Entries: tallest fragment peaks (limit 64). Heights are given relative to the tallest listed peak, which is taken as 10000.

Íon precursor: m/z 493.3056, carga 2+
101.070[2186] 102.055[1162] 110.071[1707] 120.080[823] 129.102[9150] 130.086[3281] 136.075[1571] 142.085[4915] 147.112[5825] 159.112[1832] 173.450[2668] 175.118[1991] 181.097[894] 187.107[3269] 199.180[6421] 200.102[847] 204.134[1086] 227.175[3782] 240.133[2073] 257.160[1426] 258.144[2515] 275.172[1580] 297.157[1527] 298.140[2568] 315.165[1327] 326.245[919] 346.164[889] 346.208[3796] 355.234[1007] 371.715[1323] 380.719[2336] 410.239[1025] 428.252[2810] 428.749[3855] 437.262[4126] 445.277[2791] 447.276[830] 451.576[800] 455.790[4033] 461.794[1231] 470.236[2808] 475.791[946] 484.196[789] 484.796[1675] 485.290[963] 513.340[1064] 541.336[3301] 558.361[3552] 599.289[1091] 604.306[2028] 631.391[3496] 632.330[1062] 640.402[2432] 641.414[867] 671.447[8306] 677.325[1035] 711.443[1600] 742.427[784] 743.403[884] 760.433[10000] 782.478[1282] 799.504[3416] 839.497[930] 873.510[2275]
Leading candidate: K[Carboxymethyl]QLLVAQK
Match probability: 75%
Next best: other (prob. 25%)
Annotation: 129.102: y(1)-18 | 671.447: y(6) | 147.112: y(1) | 346.208: y(3) | 558.361: y(5) | 799.504: y(7) | 541.336: b(4) | 130.086: y(1)-17 | 428.252: b(3) | 445.277: y(4) | 298.140: b(2)-17 | 258.144: y(2)-17 | 640.402: b(5) | 101.070: imm(Q) | 159.112: a(1) | 484.796: prec-17^2 | 711.443: b(6) | 275.172: y(2) | 297.157: b(2)-18 | 257.160: y(2)-18 | 315.165: b(2) | 782.478: y(7)-17 | 513.340: a(4) | 410.239: b(3)-18 | 355.234: QLL internal | 839.497: b(7) | 326.245: LLV internal

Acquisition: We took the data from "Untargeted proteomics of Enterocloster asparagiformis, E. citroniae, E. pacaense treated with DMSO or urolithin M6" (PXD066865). Study of urolithin metabolism by gut Enterocloster species. Cultures of E. asparagiformis, E. citroniae and E. pacaense were treated with urolithin M6 or DMSO vehicle, and untargeted proteomics was used to find proteins induced by the urolithin, leading to a 10-hydroxy urolithin dehydroxylase operon (uxd). Anaerobic cultures treated 4 h with 50 µM urolithin M6 or DMSO; cells pelleted, PBS-washed, sonicated in Tris/NaCl lysis buffer with protease inhibitors; soluble proteins analysed by untargeted LC-MS/MS on an Orbitrap Fusion. Conditions of this sample: material: cell lysate; treatment: vehicle (DMSO); time: 4 h. Proteins were digested with trypsin. Instrument: Orbitrap Fusion.